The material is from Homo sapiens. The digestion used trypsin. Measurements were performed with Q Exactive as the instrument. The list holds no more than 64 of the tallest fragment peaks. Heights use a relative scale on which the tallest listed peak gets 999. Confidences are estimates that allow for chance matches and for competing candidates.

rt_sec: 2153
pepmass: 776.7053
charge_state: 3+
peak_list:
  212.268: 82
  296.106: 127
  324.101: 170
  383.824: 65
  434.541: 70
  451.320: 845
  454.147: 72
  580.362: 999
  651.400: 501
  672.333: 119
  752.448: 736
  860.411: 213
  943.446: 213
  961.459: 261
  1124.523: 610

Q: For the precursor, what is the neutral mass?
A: By the relation M = (m/z − 1.00728) × 3, M is 2327.094 Da.

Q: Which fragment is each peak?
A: 451.320 -> y1 +K(+304.21), 580.362 -> y2 +E, 651.400 -> y3 +A, 752.448 -> y4 +T, 672.333 -> b6, 860.411 -> b8 +TS, 961.459 -> b9 +T, 1124.523 -> b10 +Y, 943.446 -> b9-H2O, 296.106 -> int. YC(+57.02)-CO, 324.101 -> int. YC(+57.02)

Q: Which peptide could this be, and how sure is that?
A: TTRTPDTSTYC(+57.02)YETAEK(+304.21) (prob. 99%)

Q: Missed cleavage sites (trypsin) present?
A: After R3; 1 in total.

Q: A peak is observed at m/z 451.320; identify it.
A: What appears at m/z 451.320 is y1, namely the last residue (K), charge 1+.

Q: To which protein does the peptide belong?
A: Microtubule-associated protein 1B (MAP1B, P46821), residues 2031 to 2047.